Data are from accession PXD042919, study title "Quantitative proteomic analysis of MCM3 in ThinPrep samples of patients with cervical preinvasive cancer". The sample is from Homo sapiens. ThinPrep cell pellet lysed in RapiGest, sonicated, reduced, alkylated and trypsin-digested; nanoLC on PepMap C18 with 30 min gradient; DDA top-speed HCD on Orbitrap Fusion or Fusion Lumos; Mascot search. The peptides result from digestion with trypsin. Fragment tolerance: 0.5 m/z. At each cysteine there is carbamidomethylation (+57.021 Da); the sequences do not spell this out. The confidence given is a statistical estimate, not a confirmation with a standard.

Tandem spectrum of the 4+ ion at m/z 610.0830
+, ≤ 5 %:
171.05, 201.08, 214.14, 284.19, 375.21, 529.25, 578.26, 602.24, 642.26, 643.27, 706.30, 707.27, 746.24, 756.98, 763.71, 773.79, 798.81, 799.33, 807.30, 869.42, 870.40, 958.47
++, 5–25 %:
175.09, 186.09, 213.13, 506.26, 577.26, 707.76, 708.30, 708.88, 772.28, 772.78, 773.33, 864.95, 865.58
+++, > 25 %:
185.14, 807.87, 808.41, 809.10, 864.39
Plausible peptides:
  GILFVKEYVNASEVSSGKPVSAR	uncertain
Identified fragments: b2 (171.05), y1 (175.09), b3 (284.19), y5 (529.25), y12++ (602.24)